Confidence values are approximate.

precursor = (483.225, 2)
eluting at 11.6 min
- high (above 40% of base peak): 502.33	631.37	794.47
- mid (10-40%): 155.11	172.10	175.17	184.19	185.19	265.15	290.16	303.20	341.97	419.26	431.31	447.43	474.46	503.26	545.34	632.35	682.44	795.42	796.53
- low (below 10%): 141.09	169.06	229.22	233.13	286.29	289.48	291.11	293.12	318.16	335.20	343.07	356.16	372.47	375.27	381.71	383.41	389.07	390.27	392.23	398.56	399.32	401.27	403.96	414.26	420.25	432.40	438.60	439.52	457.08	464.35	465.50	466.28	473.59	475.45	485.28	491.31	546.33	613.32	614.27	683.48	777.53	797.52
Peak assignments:
mz,ion
155.11,b2-NH3
172.10,b2
175.17,y1
286.29,y2-NH3
303.20,y2
318.16,b3-NH3
335.20,b3
414.26,y3-NH3
431.31,y3
432.40,y3+i
464.35,b4
474.46,p-H2O(2+)
485.28,y4-NH3
502.33,y4
503.26,y4+i
613.32,y5-H2O
631.37,y5
632.35,y5+i
794.47,y6
795.42,y6+i
Candidates:
1) GNYEAQQR [99%]
Modified residues: none
Chemical formula: C39H60N14O15
Explained intensity: 53%
Order not fixed by the main ion series: G1-N2

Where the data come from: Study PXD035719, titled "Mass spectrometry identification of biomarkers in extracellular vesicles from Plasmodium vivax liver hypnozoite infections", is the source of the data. Recorded for this sample: material: plasma extracellular vesicles. The enzyme used for digestion was trypsin. Peptides were fragmented with HCD and the spectra were recorded on Orbitrap Fusion Lumos. Fragment masses are of low resolution, good to about 0.5 m/z.